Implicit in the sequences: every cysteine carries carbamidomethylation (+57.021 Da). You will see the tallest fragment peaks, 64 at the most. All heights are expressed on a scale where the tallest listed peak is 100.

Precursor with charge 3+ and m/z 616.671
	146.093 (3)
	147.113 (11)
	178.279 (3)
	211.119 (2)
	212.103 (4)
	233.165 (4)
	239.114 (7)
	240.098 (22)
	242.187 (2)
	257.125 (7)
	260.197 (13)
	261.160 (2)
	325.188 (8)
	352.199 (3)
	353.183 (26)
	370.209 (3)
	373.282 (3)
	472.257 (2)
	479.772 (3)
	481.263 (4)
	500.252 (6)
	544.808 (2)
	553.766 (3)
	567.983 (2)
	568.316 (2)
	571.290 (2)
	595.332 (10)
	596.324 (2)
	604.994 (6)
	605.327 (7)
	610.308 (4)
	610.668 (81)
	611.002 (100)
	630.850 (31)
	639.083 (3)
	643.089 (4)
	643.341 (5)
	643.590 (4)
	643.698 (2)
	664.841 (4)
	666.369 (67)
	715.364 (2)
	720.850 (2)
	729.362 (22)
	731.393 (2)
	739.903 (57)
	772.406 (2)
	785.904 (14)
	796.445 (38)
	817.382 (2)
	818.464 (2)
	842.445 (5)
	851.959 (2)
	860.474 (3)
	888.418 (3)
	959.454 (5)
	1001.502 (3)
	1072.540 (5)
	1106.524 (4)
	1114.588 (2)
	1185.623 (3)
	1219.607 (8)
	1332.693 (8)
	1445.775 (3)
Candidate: QQLFAATNRTTNEIIK (prob. 99%)
PTMs: none; Calculated monoisotopic mass: 1846.9901 Da; Intensity explained: 81%; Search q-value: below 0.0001; Species: Homo sapiens; Stretches of unproven order: N8-R9, T10-E13
Labelled peaks:
  611.002 parent-17^3+
  610.668 parent-18^3+
  666.369 y12^2+
  739.903 y13^2+
  796.445 y14^2+
  630.850 y11^2+
  353.183 b3-17
  729.362 b13-18^2+
  240.098 b2-17
  785.904 b14-18^2+
  260.197 y2
  147.113 y1
  595.332 y10^2+
  239.114 b2-18
  257.125 b2
  500.252 b4-17
  842.445 b15-18^2+
  233.165 int LF-28
  664.841 b12-18^2+
  860.474 y15^2+
  373.282 y3
  352.199 b3-18
  370.209 b3
  261.160 int LF
  851.959 y15-17^2+
  731.393 y13-17^2+
  571.290 b5-17
  544.808 y9^2+
  818.464 y7
  242.187 y2-18

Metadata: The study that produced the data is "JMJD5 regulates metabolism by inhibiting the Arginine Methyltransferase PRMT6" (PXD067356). The study covers Homo sapiens and Mus musculus. Conditions of this sample: genotype: JMJD5 wild type. Protease for the digest: trypsin. These are HCD spectra acquired on Orbitrap Fusion Lumos.